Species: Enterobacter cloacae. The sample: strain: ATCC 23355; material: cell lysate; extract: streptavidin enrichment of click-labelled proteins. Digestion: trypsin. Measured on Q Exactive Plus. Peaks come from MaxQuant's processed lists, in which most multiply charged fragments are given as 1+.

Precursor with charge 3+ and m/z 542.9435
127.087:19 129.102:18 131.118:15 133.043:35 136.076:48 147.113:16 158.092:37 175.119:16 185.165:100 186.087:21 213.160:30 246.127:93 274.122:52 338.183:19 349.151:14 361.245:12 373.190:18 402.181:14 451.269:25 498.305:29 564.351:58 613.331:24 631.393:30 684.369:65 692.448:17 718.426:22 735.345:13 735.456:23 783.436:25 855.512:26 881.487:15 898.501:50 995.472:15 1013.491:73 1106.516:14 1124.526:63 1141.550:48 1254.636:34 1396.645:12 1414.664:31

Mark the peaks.
147.113	y1 +K
361.245	y3 +TL
498.305	y4 +H
613.331	y5 +D
684.369	y6 +A
783.436	y7 +V
1013.491	y9 +DD
1141.550	y10 +Q
1254.636	y11 +L
1414.664	y12 +C(+57.02)
213.160	b2 +VL
373.190	b3 +C(+57.02)
129.102	y1-H2O
995.472	y9-H2O
1124.526	y10-NH3
1396.645	y12-H2O
185.165	a2
246.127	int. LC(+57.02)-CO
274.122	int. LC(+57.02)
402.181	int. C(+57.02)LQ
133.043	imm(C(cam))

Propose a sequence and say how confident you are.
  VLC(+57.02)LQDDVADHTLK (99%)

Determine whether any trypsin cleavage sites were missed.
No missed sites.

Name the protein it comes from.
Bifunctional protein PutA (putA, A0AB37VIL3), residues 922 to 935 (shared; other genes: 3).

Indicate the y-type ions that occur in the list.
y1, y3, y4, y5, y6, y7, y9, y10, y11 and y12.

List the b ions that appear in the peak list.
b2 and b3.